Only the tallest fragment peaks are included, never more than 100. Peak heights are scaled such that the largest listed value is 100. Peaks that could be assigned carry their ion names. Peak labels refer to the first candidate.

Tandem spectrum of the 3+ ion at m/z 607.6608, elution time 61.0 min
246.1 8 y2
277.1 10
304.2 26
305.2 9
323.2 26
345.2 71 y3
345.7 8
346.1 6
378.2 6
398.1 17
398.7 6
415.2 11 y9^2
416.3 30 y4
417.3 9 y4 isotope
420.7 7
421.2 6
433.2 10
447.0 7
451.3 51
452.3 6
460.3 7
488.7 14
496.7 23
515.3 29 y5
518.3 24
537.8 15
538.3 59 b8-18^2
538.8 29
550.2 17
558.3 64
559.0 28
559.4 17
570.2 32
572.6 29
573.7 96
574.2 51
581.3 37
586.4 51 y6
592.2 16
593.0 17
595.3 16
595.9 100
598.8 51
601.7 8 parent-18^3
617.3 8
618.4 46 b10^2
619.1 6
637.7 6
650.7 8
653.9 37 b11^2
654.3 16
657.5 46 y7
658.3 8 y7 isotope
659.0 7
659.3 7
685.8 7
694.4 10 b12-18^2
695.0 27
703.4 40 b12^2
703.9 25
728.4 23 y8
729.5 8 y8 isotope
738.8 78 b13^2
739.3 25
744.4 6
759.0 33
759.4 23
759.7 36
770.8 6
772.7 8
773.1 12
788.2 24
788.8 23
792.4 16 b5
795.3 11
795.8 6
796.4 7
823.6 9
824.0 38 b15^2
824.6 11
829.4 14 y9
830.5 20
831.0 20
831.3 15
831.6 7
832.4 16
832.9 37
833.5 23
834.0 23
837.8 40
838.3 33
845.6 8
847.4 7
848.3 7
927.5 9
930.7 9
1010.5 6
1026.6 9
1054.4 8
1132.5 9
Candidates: {"[TMTpro]-ADDADVTTAAAVAVAR": 0.90}
Modifications: a TMTpro tag on the N-terminus
Elemental formula: C70[13C]7H130N20[15N]2O28
Error: +0.3 ppm
Share of listed intensity explained: 29%
Cleavages seen: 10 of 15
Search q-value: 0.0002
From protein: Uncharacterized protein (KY5_1008, A0A291Q3F3)
Position in protein: 389-404
Precursor neutral mass: 1819.961 Da

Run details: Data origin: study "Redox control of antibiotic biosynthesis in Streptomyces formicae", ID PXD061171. The sample was taken from Streptomyces formicae. Sample details: material: whole-cell biomass; medium: SFM agar; time: 5 days growth. The protease here was trypsin. Fragment spectra were generated by CID and measured on Orbitrap Eclipse. The fragment scans are low resolution (about ±0.5 m/z).